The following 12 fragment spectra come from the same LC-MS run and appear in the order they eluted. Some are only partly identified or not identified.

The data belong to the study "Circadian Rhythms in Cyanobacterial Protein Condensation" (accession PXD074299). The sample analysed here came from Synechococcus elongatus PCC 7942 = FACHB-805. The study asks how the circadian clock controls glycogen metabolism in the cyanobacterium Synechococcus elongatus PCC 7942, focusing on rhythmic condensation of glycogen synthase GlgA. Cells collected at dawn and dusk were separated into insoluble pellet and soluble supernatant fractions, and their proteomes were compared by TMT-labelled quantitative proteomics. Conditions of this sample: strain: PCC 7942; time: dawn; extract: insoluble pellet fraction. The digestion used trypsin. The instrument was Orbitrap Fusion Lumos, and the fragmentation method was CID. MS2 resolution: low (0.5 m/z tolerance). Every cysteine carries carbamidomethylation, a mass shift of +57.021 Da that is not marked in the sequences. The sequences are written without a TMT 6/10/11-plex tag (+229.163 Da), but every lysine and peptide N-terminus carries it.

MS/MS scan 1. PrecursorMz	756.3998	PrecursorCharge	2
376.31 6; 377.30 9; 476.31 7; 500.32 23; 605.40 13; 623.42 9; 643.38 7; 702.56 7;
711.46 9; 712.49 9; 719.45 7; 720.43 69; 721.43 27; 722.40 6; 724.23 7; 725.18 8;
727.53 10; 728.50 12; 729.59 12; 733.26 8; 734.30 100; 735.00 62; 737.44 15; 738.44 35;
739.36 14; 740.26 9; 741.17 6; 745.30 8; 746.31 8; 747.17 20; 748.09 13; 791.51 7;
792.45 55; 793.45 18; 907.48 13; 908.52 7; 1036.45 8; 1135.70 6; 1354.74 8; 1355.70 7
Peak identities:
* 376.31 = y1
* 721.43 = y4
* 792.45 = y5
* 907.48 = y6
* 1036.45 = y7
* 1135.70 = y8
* 377.30 = b1
* 476.31 = b2
* 605.40 = b3
* 720.43 = b4
* 791.51 = b5
* 722.40 = y4 13C
* 793.45 = y5 13C
* 908.52 = y6 13C
Sequence: FVEN[Deamidated]ACANK, 0.98

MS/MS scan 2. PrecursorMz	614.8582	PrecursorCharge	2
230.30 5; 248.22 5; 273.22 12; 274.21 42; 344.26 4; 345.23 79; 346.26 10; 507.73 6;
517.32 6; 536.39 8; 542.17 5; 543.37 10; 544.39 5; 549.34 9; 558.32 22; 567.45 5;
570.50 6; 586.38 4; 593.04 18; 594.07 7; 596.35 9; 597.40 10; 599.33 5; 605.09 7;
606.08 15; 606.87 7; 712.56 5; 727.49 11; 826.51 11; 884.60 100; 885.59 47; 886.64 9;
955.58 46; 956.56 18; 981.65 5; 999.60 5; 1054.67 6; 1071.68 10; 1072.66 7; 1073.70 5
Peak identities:
* 274.21 = y2
* 712.56 = y6
* 884.60 = y8
* 345.23 = b1
* 517.32 = b3
* 727.49 = b5
* 826.51 = b6
* 955.58 = b7
* 1054.67 = b8
* 596.35 = b4-H2O
* 586.38 = a4
* 597.40 = y5-H2O or b4-NH3
* 606.08 = precursor-H2O++
* 885.59 = y8 13C
* 956.56 = b7 13C
Sequence: N[Deamidated]ATPLVEVR, 0.98

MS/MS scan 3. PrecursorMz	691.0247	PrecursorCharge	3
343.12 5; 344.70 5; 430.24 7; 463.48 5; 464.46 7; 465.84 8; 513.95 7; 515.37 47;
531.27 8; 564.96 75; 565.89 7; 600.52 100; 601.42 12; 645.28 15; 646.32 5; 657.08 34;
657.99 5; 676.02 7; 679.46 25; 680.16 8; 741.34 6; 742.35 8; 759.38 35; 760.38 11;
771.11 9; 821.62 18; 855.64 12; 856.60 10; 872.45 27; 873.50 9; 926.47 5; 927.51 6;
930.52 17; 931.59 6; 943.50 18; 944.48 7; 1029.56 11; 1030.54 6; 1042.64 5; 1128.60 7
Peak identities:
* 343.12 = y3
* 430.24 = y4
* 531.27 = y5
* 645.28 = y6
* 759.38 = y7
* 872.45 = y8
* 943.50 = y9
* 1042.64 = y10
* 930.52 = b6
* 465.84 = b6++
* 1029.56 = b7
* 515.37 = b7++
* 1128.60 = b8
* 564.96 = b8++
* 600.52 = b9++
* 657.08 = b10++
* 771.11 = b12++
* 821.62 = b13++
* 742.35 = y7-NH3
* 926.47 = y9-NH3
* 646.32 = y6 13C
* 760.38 = y7 13C
* 873.50 = y8 13C
* 931.59 = b6 13C
* 944.48 = y9 13C
* 1030.54 = b7 13C
Sequence: QNTDLEVVAINNTSD[Dehydrated]AR, 0.65 / QNTDLEVVAINNTS[Dehydrated]DAR, 0.15

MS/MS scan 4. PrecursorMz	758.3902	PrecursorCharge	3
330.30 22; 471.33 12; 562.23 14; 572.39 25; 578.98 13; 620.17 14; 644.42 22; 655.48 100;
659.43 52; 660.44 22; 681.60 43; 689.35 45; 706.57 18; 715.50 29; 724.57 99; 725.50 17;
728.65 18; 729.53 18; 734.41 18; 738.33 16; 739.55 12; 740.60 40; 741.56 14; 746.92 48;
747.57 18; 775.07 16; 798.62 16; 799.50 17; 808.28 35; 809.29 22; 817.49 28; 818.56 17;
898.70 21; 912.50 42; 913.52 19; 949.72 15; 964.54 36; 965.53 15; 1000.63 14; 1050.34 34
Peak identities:
* 689.35 = y7
* 817.49 = y8
* 964.54 = y9
* 681.60 = y12++
* 738.33 = y13++
* 471.33 = b2
* 572.39 = b3
* 798.62 = b5
* 912.50 = b6
* 655.48 = b9++
* 1000.63 = b16++
* 1050.34 = b17++
* 799.50 = y8-H2O
* 898.70 = b14-H2O++
* 330.30 = a1
* 818.56 = y8 13C
* 913.52 = b6 13C
* 965.53 = y9 13C
Sequence: QITPENPNWFQGTADAVR, 0.90

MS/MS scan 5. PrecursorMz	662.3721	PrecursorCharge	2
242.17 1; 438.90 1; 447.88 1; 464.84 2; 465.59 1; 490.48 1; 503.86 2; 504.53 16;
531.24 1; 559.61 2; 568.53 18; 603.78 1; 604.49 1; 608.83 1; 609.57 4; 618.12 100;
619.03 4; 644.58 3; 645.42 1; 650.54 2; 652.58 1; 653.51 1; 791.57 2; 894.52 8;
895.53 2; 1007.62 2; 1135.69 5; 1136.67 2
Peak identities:
* 894.52 = b6
* 1007.62 = b7
* 504.53 = b7++
* 1135.69 = b8
* 568.53 = b8++
* 895.53 = b6 13C
* 1136.67 = b8 13C
Sequence: FLSSTELQVA, 0.90

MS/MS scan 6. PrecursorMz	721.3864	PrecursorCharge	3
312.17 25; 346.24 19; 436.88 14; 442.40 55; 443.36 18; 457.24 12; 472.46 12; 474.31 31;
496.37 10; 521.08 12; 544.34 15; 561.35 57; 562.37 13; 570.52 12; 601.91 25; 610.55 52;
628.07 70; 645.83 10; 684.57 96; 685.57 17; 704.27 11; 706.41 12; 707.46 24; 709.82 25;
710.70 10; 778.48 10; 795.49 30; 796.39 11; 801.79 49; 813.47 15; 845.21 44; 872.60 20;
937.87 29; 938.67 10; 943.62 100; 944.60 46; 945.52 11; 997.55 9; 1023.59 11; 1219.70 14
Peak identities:
* 346.24 = y3
* 474.31 = y4
* 561.35 = y5
* 795.49 = y7
* 1023.59 = y9
* 1219.70 = y11
* 610.55 = y11++
* 645.83 = y12++
* 442.40 = b2
* 872.60 = b6
* 436.88 = b6++
* 943.62 = b7
* 472.46 = b7++
* 521.08 = b8++
* 570.52 = b9++
* 628.07 = b10++
* 684.57 = b11++
* 801.79 = b13++
* 845.21 = b14++
* 937.87 = b16++
* 457.24 = y4-NH3
* 544.34 = y5-NH3
* 706.41 = y6-H2O
* 707.46 = y6-NH3
* 778.48 = y7-NH3
* 443.36 = b2 13C
* 562.37 = y5 13C
* 796.39 = y7 13C
* 944.60 = b7 13C
Sequence: LVPGFEAPVN[Deamidated]LAYSQGNR, 0.98

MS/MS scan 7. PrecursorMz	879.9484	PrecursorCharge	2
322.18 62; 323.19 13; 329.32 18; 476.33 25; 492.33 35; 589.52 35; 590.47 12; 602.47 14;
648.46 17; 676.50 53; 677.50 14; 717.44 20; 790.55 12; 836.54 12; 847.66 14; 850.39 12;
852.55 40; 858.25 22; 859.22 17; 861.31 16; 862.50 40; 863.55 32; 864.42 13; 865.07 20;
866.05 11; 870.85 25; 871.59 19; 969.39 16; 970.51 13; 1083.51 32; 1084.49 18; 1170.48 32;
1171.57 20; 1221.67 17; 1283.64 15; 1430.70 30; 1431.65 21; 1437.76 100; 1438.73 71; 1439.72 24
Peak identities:
* 322.18 = y2
* 1083.51 = y8
* 1170.48 = y9
* 1283.64 = y10
* 1430.70 = y11
* 329.32 = b1
* 476.33 = b2
* 589.52 = b3
* 676.50 = b4
* 1221.67 = b8
* 1437.76 = b10
* 969.39 = y7-NH3
* 648.46 = a4
* 870.85 = precursor-H2O++
* 590.47 = b3 13C
* 677.50 = b4 13C
* 1084.49 = y8 13C
* 1171.57 = y9 13C
* 1431.65 = y11 13C
* 1438.73 = b10 13C
Sequence: VFLSPW[Dioxidation]TETDFR, 0.85

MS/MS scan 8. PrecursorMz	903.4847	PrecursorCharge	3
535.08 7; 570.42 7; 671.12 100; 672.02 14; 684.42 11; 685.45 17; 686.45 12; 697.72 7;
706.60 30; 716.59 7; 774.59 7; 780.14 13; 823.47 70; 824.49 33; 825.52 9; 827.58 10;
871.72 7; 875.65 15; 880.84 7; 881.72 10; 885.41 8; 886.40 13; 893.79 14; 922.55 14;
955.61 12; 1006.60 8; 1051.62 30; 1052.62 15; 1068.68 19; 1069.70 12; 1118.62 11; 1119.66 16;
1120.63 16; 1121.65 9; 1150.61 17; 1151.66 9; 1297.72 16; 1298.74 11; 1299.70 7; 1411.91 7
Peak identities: no assignments
Sequence: not identified

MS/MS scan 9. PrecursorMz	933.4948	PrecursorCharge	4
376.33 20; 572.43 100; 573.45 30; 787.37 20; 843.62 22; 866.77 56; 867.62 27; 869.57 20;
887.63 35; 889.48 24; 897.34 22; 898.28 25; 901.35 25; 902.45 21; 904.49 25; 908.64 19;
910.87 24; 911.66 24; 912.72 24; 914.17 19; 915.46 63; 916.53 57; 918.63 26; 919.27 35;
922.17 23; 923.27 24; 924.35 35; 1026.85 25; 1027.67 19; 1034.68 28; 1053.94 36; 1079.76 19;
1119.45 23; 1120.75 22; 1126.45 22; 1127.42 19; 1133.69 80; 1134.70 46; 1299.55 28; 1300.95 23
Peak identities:
* 376.33 = y1
* 1120.75 = y18++
* 1299.55 = y21++
* 1034.68 = b7
* 1133.69 = b8
* 922.17 = y15-H2O++
* 869.57 = b6-H2O
* 1026.85 = b16-H2O++
* 572.43 = y3 or a3
* 887.63 = b6 or y14++
* 1134.70 = b8 13C
Sequence: QLESEAFVPIFYSESLSITMTNQQGQPVK selected as M+1, 0.90

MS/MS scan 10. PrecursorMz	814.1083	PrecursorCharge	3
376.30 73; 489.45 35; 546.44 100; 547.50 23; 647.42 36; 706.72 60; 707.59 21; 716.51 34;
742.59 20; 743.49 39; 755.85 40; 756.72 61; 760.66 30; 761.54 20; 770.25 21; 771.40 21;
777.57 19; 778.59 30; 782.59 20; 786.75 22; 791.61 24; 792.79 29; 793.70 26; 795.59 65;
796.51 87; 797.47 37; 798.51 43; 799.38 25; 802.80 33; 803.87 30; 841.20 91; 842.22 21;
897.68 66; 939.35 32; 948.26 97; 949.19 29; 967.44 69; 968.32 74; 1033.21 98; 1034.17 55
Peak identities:
* 376.30 = y1
* 489.45 = y2
* 546.44 = y3
* 647.42 = y4
* 760.66 = y5
* 791.61 = b13++
* 841.20 = b14++
* 897.68 = b15++
* 948.26 = b16++
* 1033.21 = b18++
* 742.59 = y5-H2O
* 782.59 = b13-H2O++
* 967.44 = y17++ or b17-H2O++
* 547.50 = y3 13C
Sequence: DYPGSNN[Deamidated]GTGLFQVLTGLK, 0.70 / DYPGSN[Deamidated]NGTGLFQVLTGLK, 0.15

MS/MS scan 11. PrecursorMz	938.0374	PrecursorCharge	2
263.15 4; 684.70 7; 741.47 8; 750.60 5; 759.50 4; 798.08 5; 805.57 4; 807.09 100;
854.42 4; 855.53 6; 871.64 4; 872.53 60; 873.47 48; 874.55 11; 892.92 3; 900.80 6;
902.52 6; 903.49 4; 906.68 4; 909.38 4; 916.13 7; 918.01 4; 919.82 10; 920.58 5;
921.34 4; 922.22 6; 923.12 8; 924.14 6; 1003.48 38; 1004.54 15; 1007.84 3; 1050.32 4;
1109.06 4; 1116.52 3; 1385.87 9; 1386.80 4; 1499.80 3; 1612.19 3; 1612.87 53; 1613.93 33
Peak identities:
* 263.15 = y2
* 805.57 = y7
* 1003.48 = y9
* 1116.52 = y10
* 759.50 = b5
* 872.53 = b6
* 1385.87 = b11
* 1499.80 = b12
* 1612.87 = b13
* 741.47 = b5-H2O
* 854.42 = b6-H2O
* 1004.54 = y9 13C
* 1386.80 = b11 13C
* 1613.93 = b13 13C
Sequence: IDLSTLPTTTINLPF, 0.99

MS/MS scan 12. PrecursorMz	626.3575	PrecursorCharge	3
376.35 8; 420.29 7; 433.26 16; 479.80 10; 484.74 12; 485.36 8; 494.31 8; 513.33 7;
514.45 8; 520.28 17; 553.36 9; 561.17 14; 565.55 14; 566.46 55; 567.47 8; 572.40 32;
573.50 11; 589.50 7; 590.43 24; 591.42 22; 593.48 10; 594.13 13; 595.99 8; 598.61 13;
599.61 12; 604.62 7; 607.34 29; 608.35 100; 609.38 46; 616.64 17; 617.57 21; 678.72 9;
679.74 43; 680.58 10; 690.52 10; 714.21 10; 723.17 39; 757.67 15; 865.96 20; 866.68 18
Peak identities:
* 433.26 = y4
* 520.28 = y5
* 420.29 = b6++
* 484.74 = b7++
* 566.46 = b8++
* 679.74 = b10++
* 723.17 = b11++
* 865.96 = b14++
* 757.67 = b12-H2O++
Sequence: AAQLLLEYLLSSQAQ, 0.60